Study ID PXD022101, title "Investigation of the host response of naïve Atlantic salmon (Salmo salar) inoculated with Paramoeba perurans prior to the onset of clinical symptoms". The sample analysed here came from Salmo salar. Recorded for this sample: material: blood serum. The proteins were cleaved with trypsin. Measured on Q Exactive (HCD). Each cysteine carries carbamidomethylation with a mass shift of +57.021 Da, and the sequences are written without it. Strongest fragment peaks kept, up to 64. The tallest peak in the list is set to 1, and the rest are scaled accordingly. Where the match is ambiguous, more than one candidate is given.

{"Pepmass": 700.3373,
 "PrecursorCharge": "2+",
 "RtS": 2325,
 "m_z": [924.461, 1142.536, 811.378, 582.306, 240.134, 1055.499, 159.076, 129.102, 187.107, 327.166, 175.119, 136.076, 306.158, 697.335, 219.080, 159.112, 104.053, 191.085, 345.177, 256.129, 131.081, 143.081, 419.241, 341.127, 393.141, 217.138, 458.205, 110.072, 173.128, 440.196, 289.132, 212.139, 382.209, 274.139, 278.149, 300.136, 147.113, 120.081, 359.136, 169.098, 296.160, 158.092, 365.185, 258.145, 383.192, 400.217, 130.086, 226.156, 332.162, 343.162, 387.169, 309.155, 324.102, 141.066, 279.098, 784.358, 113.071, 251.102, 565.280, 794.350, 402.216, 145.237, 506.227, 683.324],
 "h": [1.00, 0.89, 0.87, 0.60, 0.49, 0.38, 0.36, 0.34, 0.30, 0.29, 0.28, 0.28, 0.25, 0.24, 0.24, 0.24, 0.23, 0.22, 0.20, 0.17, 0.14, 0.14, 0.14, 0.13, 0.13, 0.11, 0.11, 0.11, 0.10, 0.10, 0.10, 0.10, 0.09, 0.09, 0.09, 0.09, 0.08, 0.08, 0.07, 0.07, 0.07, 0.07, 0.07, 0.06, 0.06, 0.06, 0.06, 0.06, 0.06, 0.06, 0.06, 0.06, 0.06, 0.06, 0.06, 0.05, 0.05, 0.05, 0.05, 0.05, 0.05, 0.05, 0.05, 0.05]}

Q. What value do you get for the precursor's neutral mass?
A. 1398.660 Da = 2 × (m/z − 1.00728).

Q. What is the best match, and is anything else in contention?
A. {"ASVSMINDYIMR": "very high"}

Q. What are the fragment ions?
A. y1 = 175.119, y2 = 306.158, y3 = 419.241, y4 = 582.306, y5 = 697.335, y6 = 811.378, y7 = 924.461, y8 = 1055.499, y9 = 1142.536, b2 = 159.076, b3 = 258.145, b4 = 345.177, y1-NH3 = 158.092, y2-NH3 = 289.132, y3-NH3 = 402.216, y4-NH3 = 565.280, y6-NH3 = 794.350, b2-H2O = 141.066, b3-H2O = 240.134, b4-H2O = 327.166, b5-H2O = 458.205, a2 = 131.081, int. SV-CO = 159.112, int. SV-H2O = 169.098, int. SV = 187.107, int. SM-CO = 191.085, int. SM = 219.080, int. DY-CO = 251.102, int. SVS-H2O = 256.129, int. SVS = 274.139, int. DY = 279.098, int. SMI = 332.162, int. IND = 343.162, int. NDY = 393.141, int. INDY = 506.227, imm M = 104.053, imm Y = 136.076

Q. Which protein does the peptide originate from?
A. Protein Z-dependent protease inhibitor isoform X1 (LOC106596263, A0A1S3QUH2), residues 159 to 170.

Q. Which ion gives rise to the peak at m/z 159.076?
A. m/z 159.076 corresponds to b2, i.e. the first 2 residues (AS), charge 1+.

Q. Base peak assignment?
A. m/z 924.461 is y7: the last 7 residues (INDYIMR), charge 1+.